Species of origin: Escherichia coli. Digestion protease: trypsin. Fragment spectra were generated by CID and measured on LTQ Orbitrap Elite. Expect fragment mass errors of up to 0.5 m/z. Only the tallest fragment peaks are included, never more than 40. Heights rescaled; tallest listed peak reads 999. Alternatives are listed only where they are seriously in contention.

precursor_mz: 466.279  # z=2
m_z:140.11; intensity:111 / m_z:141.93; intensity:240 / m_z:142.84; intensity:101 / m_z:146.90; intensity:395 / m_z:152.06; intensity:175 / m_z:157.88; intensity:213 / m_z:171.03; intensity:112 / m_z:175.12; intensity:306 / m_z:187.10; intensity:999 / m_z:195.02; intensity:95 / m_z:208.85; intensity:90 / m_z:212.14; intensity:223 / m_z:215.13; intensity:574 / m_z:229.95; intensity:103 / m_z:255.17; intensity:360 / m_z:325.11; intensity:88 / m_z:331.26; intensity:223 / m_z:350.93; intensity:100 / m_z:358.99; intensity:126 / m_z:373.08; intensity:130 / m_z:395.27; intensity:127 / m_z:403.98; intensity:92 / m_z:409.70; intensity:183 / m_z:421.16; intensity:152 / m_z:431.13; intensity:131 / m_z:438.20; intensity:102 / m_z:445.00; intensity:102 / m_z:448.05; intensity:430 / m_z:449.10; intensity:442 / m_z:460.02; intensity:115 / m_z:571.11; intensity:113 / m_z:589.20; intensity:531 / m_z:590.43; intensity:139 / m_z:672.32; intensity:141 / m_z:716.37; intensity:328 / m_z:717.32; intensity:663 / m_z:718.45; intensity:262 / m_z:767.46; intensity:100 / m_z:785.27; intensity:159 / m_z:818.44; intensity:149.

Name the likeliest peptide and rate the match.
LTKEEAIK
Posterior probability: 99%

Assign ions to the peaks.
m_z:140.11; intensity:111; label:? / m_z:141.93; intensity:240; label:? / m_z:142.84; intensity:101; label:? / m_z:146.90; intensity:395; label:y(1) / m_z:152.06; intensity:175; label:? / m_z:157.88; intensity:213; label:? / m_z:171.03; intensity:112; label:? / m_z:175.12; intensity:306; label:? / m_z:187.10; intensity:999; label:a(2) / m_z:195.02; intensity:95; label:? / m_z:208.85; intensity:90; label:? / m_z:212.14; intensity:223; label:? / m_z:215.13; intensity:574; label:b(2) / m_z:229.95; intensity:103; label:? / m_z:255.17; intensity:360; label:? / m_z:325.11; intensity:88; label:b(3)-H2O / m_z:331.26; intensity:223; label:y(3) / m_z:350.93; intensity:100; label:? / m_z:358.99; intensity:126; label:? / m_z:373.08; intensity:130; label:? / m_z:395.27; intensity:127; label:? / m_z:403.98; intensity:92; label:? / m_z:409.70; intensity:183; label:y(7)^2+ / m_z:421.16; intensity:152; label:? / m_z:431.13; intensity:131; label:? / m_z:438.20; intensity:102; label:? / m_z:445.00; intensity:102; label:? / m_z:448.05; intensity:430; label:? / m_z:449.10; intensity:442; label:? / m_z:460.02; intensity:115; label:y(4) / m_z:571.11; intensity:113; label:? / m_z:589.20; intensity:531; label:y(5) / m_z:590.43; intensity:139; label:? / m_z:672.32; intensity:141; label:b(6) / m_z:716.37; intensity:328; label:? / m_z:717.32; intensity:663; label:y(6) / m_z:718.45; intensity:262; label:y(6) iso1 / m_z:767.46; intensity:100; label:b(7)-H2O / m_z:785.27; intensity:159; label:b(7) / m_z:818.44; intensity:149; label:y(7).

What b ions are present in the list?
b2, b6 and b7.

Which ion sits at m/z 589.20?
The peak at m/z 589.20 belongs to y(5), i.e. the last 5 residues (EEAIK), charge 1+.

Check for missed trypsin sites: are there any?
The chain stayed uncut after K3, which makes 1.